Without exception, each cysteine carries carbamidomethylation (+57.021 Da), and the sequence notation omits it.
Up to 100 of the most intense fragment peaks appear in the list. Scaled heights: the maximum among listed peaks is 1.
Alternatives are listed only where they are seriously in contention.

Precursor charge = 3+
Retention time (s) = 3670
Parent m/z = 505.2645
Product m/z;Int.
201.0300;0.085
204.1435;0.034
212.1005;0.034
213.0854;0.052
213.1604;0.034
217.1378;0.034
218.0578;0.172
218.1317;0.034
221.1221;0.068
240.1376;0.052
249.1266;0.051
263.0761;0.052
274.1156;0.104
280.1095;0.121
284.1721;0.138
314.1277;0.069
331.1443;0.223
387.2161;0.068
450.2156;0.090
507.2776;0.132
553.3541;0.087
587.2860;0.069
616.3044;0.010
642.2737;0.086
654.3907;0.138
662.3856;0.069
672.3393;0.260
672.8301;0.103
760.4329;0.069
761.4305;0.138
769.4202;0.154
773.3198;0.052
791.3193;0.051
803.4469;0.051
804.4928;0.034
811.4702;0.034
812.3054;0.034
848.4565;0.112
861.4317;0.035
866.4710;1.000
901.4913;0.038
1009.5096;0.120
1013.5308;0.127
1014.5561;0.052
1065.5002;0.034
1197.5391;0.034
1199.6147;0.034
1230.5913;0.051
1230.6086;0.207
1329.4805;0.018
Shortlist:
1. GLLGCFPDTIGVHK, probability 0.99
Modifications: only the fixed ones
Molecular formula: C68H108N18O19S
Monoisotopic mass: 1512.7759 Da
Error: -2.8 ppm
Precursor neutral mass: 1512.772 Da
Order not shown by the fragments: G1-L2, I10-V12, H13-K14
Annotation:
y2 +HK: 284.1721
y5 +IGV: 553.3541
y6 +T: 654.3907
y7 +D: 769.4202
y8 +P: 866.4710
y9 +F: 1013.5308
y9^2: 507.2776
y10^2 +C: 587.2860
y11 +G: 1230.5913
y12^2 +L: 672.3393
b12: 1230.6086
y8-H2O: 848.4565
PD internal: 213.0854
GC internal: 218.0578
LGC internal: 331.1443

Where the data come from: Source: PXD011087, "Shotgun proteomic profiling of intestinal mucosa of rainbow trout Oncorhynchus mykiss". Sample source (organism): Oncorhynchus mykiss. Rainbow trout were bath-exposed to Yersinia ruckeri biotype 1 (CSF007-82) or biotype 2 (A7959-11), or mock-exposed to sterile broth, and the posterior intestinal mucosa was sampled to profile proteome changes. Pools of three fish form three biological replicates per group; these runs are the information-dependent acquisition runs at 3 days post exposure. Sample details: material: posterior intestinal mucosa; treatment: Yersinia ruckeri biotype 1 (CSF007-82) bath exposure; time: 3 days post exposure; extract: FASP tryptic digest. The digestion used trypsin. These spectra were measured on TripleTOF 5600.